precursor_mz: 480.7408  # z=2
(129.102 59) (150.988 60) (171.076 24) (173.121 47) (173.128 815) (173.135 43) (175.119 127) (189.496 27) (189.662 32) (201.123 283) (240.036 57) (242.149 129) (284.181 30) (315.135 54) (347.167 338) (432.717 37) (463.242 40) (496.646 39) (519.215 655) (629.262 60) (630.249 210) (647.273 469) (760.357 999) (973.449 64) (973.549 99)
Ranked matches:
1. TVLQGDGDR (0.99)
Mods: none
Chemical formula: C38H65N13O16
Calculated mass: 959.4672 Da
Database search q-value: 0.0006
Protein: Hydin-like protein (SS50377_14303, V6LPU5)
Residues: 4795-4803
Neutral mass: 959.467 Da
Stretches of unproven order: T1-V2, G5-D6, G7-D8
Assigned peaks:
- 760.357: y7
- 173.128: a2
- 519.215: y5
- 647.273: y6
- 347.167: y3
- 201.123: b2
- 630.249: y6-NH3
- 242.149: internal-LQ
- 175.119: y1
- 629.262: y6-H2O
- 315.135: y6-H2O^2

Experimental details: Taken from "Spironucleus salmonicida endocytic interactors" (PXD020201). Sample: Spironucleus salmonicida. Sample details: extract: native anti-HA co-immunoprecipitation eluate. The protease here was trypsin. Spectrometer: Orbitrap Fusion Lumos.